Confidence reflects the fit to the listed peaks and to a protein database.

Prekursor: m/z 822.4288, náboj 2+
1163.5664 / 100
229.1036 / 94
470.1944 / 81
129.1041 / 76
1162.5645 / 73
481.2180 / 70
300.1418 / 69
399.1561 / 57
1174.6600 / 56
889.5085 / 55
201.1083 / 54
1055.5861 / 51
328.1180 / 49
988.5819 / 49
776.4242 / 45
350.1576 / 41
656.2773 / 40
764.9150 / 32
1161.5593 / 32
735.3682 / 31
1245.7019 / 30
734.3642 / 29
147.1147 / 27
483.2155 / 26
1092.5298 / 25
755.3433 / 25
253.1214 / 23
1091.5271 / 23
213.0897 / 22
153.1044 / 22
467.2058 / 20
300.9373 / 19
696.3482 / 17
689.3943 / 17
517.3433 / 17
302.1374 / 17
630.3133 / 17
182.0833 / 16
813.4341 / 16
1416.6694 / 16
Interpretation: DPDAAWVLSGDKLEK
Reliability: very strong, 99%
Formula: C73H114N18O25
Theoretical neutral mass: 1642.8203 Da
Matched intensity: 43%
Source protein: GTPase Obg (obgE, A0AAW9JWZ7)
Protein positions: 370-384
Fragment ions: y1-H2O 129.10 | y1 147.11 | b2 213.09 | b3 328.12 | b4 399.16 | b5 470.19 | y4 517.34 | b6 656.28 | y6 689.39 | b7 755.34 | y14²⁺ 764.92 | y7 776.42 | y8 889.51 | y9 988.58 | y10 1174.66 | y11 1245.70

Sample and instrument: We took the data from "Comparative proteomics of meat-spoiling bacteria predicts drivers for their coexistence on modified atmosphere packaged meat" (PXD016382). The sample: material: bacterial cells; medium: meat simulation medium; time: exponential growth phase. The sample was digested using trypsin. Run on Q Exactive HF-X, fragmented with HCD.